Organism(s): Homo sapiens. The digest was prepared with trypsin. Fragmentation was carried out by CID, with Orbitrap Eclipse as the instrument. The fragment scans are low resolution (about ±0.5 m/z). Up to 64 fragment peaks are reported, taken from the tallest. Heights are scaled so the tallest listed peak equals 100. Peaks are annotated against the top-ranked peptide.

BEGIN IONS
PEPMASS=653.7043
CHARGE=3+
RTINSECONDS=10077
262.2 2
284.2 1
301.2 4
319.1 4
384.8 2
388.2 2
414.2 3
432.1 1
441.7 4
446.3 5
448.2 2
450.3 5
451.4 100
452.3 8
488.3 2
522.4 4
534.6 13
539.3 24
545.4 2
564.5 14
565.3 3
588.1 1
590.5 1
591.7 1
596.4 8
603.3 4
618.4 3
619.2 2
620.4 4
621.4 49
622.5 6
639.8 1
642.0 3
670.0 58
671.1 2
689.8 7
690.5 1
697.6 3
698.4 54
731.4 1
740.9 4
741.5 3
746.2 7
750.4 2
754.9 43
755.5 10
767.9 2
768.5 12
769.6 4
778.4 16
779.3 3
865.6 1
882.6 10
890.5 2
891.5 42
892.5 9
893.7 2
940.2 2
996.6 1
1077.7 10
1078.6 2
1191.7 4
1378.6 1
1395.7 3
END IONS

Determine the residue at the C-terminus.
Residue: lysine (K).

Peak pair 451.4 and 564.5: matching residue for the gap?
Measured gap 113.1 versus residue mass 113.1: a match to leucine or isoleucine (L/I).

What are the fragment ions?
ion	m/z
y1	451.4
y2	564.5
y3	621.4
y4	768.5
y5	882.6
y5++	441.7
y6++	534.6
b5	778.4
b6	891.5
b6++	446.3
b7	1077.7
b7++	539.3
b8	1191.7
b8++	596.4
b9++	670.0
b10	1395.7
b10++	698.4
b11++	754.9
y1 isotope	452.3
y2 isotope	565.3
y3 isotope	622.5
y4 isotope	769.6
b5 isotope	779.3
b6 isotope	892.5
b7 isotope	1078.6

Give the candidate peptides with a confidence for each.
[+304.2071]-GGDIMLWNFGIK[+304.2071]
Match probability: 99%

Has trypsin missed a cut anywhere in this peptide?
Missed sites: 0.

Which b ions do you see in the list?
b5, b6, b7, b8, b9, b10 and b11.

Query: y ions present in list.
y1, y2, y3, y4, y5 and y6.

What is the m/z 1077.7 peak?
Ion b7 is the peak at m/z 1077.7: the first 7 residues (GGDIMLW), charge 1+.